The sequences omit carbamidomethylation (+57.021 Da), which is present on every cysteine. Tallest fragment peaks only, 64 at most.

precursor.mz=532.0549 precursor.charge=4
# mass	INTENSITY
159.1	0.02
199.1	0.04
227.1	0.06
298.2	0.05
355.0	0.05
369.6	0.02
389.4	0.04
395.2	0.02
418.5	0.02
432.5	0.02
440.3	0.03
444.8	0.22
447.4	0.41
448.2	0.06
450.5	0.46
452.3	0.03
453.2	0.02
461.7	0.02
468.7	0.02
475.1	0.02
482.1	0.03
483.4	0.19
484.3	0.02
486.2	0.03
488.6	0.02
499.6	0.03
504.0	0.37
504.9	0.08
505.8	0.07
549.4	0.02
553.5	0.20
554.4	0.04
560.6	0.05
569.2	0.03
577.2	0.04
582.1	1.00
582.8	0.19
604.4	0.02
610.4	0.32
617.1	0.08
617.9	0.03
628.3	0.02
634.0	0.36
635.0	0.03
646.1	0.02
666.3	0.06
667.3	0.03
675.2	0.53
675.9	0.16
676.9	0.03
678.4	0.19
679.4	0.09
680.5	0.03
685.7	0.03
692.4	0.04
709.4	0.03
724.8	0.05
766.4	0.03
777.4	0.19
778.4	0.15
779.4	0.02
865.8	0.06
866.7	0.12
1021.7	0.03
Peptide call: LLAPPGEVWGVLGQPPNRPK, probability 0.99
Chemical formula: C99H157N27O25
Precursor error: +2.9 ppm
Bond coverage: 11 of 19
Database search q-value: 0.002
Cleavage: one end was not made by the enzyme
Assignments:
y11^2: 582.1
y12^2: 675.2
y12^3: 450.5
y8^2: 447.4
y9^2: 504.0
y18^3: 634.0
y17^3: 610.4
y10^2: 553.5
b7: 678.4
b8: 777.4
y13^3: 483.4
b7 13C: 679.4
b3: 298.2
a2: 199.1
b14^2: 709.4
W immonium: 159.1
b6: 549.4
b4: 395.2

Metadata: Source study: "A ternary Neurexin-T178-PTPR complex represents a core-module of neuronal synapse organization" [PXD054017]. Species in the dataset: Mus musculus and Rattus norvegicus. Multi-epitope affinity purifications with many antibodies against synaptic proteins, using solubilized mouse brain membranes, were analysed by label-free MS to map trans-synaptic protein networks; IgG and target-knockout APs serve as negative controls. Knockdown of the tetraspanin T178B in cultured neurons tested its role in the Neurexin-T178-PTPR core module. Recorded for this sample: material: brain membrane fraction; treatment: affinity purification with anti-NRX1-3; method: Orbitrap Elite, CID top10. Enzymatic digestion was performed using trypsin. Fragment ions were generated by CID. Fragment tolerance: 0.5 m/z.